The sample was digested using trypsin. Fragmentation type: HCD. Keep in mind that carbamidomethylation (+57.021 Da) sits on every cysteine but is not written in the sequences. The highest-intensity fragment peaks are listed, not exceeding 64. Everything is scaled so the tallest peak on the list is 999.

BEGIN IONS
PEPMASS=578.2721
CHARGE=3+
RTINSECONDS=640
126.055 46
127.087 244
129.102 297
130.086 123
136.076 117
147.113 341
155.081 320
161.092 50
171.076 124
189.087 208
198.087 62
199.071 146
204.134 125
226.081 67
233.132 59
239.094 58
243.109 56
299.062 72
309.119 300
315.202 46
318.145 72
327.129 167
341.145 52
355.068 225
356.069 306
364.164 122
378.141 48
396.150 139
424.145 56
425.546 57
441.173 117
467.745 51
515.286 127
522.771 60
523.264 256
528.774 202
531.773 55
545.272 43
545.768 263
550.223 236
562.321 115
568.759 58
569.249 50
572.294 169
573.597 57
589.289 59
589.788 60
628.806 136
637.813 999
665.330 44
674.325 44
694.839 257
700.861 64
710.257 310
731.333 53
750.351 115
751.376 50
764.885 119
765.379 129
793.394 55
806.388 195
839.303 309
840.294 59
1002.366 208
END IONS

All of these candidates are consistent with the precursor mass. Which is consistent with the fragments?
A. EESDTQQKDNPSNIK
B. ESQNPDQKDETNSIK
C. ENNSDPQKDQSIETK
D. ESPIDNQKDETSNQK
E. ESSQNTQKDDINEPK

B (ESQNPDQKDETNSIK). Series b and y, matched ions: 1 for A, 8 for B, 1 for C, 1 for D and 1 for E.

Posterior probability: 0.99
Fragment annotation: 129.102: y1-H2O | 130.086: y1-NH3 | 147.113: y1 | 189.087: a2 | 199.071: b2-H2O | 327.129: b3-H2O | 341.145: PDQ internal | 441.173: b4-H2O | 467.745: y8++ | 522.771: y9-H2O++ | 523.264: y9-NH3++ | 531.773: y9++ | 562.321: y5 | 589.289: y10++ | 589.788: y10++ M+1 | 628.806: y11-H2O++ | 637.813: y11++ | 694.839: y12++ | 750.351: y13-NH3++ | 806.388: y7